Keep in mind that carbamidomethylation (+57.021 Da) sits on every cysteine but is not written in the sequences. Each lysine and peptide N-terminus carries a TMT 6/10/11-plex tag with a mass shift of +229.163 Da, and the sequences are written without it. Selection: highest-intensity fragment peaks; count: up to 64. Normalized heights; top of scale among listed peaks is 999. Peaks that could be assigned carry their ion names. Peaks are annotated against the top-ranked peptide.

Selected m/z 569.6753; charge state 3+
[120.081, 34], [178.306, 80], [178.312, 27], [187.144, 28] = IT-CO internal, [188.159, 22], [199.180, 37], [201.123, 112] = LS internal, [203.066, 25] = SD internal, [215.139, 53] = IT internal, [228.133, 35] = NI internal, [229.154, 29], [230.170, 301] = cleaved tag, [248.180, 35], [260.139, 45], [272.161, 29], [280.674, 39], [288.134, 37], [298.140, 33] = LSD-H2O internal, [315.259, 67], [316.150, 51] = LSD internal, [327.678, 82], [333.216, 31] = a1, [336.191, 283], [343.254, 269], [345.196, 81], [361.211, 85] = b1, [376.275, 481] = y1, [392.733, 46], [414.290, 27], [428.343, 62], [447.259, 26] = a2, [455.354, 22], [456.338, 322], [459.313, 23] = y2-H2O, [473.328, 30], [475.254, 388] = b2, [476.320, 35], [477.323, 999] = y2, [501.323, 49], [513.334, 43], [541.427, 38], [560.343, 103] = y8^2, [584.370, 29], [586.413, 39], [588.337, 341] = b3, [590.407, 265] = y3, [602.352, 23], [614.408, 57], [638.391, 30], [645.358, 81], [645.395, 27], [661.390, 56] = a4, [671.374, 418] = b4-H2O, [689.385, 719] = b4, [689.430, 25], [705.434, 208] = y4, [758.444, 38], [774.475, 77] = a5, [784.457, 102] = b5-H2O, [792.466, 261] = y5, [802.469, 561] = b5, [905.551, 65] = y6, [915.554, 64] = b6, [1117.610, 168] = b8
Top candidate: MNITLLSDITK [99%]
Mods: only the fixed ones
Molecular formula: C70[13C]8H137N15[15N]2O22S
Monoisotopic mass: 1706.0054 Da
Matched intensity: 73%
Bonds covered: 10 of 10
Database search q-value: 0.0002
Precursor neutral mass: 1706.004 Da

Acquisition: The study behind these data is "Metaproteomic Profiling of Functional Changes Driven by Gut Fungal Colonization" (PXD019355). Biological source: Mus musculus. Experimental condition: material: jejunal tissue. Digestion: trypsin. Spectra were recorded on Orbitrap Fusion Lumos using HCD fragmentation.